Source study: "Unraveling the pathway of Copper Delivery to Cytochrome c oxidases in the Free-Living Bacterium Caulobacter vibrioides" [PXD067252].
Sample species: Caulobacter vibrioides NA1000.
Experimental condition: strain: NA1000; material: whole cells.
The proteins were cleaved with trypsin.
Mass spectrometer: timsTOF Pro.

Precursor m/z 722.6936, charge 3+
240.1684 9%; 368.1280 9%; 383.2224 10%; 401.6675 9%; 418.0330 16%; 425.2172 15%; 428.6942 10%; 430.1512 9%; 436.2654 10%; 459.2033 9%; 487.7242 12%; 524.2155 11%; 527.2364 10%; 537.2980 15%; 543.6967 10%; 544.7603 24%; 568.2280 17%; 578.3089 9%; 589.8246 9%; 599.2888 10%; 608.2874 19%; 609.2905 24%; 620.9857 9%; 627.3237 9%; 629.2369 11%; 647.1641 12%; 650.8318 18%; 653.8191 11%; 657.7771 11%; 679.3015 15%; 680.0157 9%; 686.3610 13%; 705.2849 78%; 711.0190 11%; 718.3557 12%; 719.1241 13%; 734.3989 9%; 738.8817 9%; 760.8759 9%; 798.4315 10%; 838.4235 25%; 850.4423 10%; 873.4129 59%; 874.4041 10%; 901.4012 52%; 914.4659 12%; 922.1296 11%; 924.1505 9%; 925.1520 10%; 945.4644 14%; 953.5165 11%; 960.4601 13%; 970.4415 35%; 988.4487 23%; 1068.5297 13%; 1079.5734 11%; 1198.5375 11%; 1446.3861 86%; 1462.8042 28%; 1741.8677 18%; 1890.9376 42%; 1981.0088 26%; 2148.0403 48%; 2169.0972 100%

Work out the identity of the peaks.
425.2172 → y3 +FMK
838.4235 → y6 +YHL
1079.5734 → y8 +QL
589.8246 → y9++ +V
1981.0088 → y16
568.2280 → b6
705.2849 → b7 +H
401.6675 → b8++ +P
901.4012 → b9 +V
988.4487 → b10 +S
608.2874 → b12++ +VQ
1741.8677 → b16
970.4415 → b10-H2O
1198.5375 → b12-NH3
599.2888 → b12-H2O++
873.4129 → a9

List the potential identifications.
AGGHMNHPVSVQLYHLFMK (very high)

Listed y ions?
y3, y6, y8, y9 and y16.

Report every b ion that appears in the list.
b6, b7, b8, b9, b10, b12 and b16.

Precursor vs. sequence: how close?
By calculation the m/z is 722.6960, which means an error of -3.4 ppm.